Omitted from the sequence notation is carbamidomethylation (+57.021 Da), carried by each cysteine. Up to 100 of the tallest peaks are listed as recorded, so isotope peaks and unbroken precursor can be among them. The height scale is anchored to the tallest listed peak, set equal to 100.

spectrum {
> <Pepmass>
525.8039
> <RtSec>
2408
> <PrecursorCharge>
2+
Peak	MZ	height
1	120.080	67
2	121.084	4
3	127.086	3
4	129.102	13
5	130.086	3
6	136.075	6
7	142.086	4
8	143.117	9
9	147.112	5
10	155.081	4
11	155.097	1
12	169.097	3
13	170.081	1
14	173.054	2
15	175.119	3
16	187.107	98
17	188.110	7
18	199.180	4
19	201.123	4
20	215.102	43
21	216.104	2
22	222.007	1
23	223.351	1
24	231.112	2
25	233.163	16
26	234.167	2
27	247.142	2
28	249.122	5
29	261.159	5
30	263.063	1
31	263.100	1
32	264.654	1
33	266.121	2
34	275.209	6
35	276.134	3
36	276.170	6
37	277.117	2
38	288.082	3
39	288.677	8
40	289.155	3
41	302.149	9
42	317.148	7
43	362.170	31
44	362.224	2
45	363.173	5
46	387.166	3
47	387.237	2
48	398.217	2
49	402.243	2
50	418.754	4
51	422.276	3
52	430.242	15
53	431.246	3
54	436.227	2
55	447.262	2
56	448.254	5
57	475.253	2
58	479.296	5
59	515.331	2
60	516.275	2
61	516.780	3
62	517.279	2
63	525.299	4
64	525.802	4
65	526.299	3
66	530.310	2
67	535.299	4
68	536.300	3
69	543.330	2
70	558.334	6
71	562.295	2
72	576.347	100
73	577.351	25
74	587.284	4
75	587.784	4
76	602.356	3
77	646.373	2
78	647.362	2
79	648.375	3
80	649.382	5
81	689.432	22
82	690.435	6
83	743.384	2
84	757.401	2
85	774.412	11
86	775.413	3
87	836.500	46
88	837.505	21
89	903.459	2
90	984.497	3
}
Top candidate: DVFLPGFKK
Posterior probability: 99%
Also possible: none
Modifications: none
Elemental formula: C52H79N11O12
Error: +2.2 ppm
Matched intensity: 78%
Precursor neutral mass: 1049.593 Da
Ions assigned: y1 (147.112), y2 (275.209), y3 (422.276), y4 (479.296), y5 (576.347), y5(2+) (288.677), y6 (689.432), y7 (836.500), y7(2+) (418.754), b2 (215.102), b3 (362.170), b4 (475.253), y1-H2O (129.102), y1-NH3 (130.086), a2 (187.107), a4 (447.262), parent(2+) (525.802), internal PG-CO (127.086), internal PG (155.081), internal FL-CO (233.163), internal VF (247.142), internal FL (261.159), internal FK (276.170), internal PGF (302.149), internal PGFK (430.242), imm. F (120.080), imm. F iso1 (121.084), a2 iso1 (188.110), b2 iso1 (216.104), internal FL-CO iso1 (234.167), b3 iso1 (363.173), internal PGFK iso1 (431.246), parent(2+) iso1 (526.299), y5 iso1 (577.351), y6 iso1 (690.435), y7 iso1 (837.505)

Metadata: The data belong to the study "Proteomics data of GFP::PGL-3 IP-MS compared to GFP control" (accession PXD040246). The specimen is from Caenorhabditis elegans. Sample details: material: embryos; treatment: heat stress (26 °C); extract: GFP-Trap immunoprecipitation. The proteins underwent trypsin digestion. The instrument in this experiment was Orbitrap Exploris 480; ions were fragmented by HCD.